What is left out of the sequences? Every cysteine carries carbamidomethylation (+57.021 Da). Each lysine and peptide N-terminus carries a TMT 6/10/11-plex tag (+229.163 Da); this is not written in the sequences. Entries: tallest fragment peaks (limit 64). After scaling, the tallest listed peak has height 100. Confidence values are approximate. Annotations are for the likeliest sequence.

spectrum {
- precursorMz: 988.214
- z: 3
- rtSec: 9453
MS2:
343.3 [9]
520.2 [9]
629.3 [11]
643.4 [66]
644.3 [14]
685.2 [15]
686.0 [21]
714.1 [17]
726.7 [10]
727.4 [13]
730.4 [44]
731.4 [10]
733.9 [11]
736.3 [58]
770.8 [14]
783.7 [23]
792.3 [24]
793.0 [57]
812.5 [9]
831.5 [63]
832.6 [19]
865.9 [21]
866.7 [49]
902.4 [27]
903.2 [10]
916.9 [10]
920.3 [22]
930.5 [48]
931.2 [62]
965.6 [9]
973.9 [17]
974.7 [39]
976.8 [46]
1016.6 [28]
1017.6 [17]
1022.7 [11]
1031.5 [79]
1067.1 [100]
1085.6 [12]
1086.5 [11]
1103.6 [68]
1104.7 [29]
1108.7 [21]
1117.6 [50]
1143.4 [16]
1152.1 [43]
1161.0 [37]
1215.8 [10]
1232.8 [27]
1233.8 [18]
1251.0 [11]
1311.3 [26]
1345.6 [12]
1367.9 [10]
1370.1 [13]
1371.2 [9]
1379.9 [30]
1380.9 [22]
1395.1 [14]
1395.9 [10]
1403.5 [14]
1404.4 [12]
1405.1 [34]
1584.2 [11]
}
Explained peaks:
643.4	y6
730.4	y7
831.5	y8
902.4	y9
1016.6	y10
1103.6	y11
1232.8	y12
1379.9	y13
343.3	b1
812.5	b5
520.2	b7(2+)
629.3	b9(2+)
736.3	b11(2+)
1584.2	b12
793.0	b12(2+)
865.9	b13(2+)
930.5	b14(2+)
1031.5	b16(2+)
1117.6	b18(2+)
1161.0	b19(2+)
1345.6	b23(2+)
1395.1	b24(2+)
1085.6	y11-18
783.7	b12-18(2+)
644.3	y6 M+1
731.4	y7 M+1
832.6	y8 M+1
1017.6	y10 M+1
1104.7	y11 M+1
1233.8	y12 M+1
1380.9	y13 M+1
Best match: LTVLRPEAFLTLFESNATSPSANVR
Posterior probability: 0.99
Mods: only the fixed ones
Molecular formula: C130[13C]4H217N34[15N]O40
Explained intensity: 56%
Backbone bonds with an ion: 15 of 24
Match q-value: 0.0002
Taxon: Paratrimastix pyriformis

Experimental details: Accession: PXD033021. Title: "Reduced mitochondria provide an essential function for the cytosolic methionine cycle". The origin of the sample is Paratrimastix pyriformis. The peptides come from proteins digested with trypsin. Run on Orbitrap Fusion, fragmented with CID. Fragment masses are of low resolution, good to about 0.5 m/z.